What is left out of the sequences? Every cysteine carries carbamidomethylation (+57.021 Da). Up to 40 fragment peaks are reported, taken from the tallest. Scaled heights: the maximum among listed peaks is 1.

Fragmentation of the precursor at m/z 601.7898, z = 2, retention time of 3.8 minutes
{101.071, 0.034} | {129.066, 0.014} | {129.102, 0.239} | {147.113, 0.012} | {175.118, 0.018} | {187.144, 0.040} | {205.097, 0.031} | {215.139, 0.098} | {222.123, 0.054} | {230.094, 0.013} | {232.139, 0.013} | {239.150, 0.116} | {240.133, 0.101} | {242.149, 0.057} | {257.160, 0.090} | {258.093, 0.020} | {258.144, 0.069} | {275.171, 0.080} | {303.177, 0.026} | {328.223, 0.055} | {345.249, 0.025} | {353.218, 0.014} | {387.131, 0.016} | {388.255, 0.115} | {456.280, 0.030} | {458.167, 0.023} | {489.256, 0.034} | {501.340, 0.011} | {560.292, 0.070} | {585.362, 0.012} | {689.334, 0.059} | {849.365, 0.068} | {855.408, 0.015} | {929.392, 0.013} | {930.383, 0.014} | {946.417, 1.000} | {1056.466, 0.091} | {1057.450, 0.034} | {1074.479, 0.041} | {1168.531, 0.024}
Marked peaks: y8 (946.42), b2-H2O (239.15), b2-NH3 (240.13), y9-H2O (1056.47), b2 (257.16), y5 (560.29), y7 (849.37), y6 (689.33), y9 (1074.48), immonium Q (101.07), y4 (489.26), y9-NH3 (1057.45), y3 (303.18), internal PCEA (458.17), y1 (175.12), internal PCE (387.13), internal AG (129.07), y2 (232.14), y8-NH3 (929.39)
Plausible peptides:
1. KQPCEAWAGR 99%
Elemental formula: C51H79N17O15S | Calculated mass: 1201.5662 Da | Mass error: -1.0 ppm | Backbone bonds with an ion: 9 of 9 | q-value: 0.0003 | Observed mass: 1201.565 Da | Order not shown by the fragments: none

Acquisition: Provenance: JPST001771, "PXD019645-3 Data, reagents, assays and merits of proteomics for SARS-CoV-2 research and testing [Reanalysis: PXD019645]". Recorded for this sample: material: cells. The sample was digested using trypsin. Spectra from Orbitrap Fusion Lumos.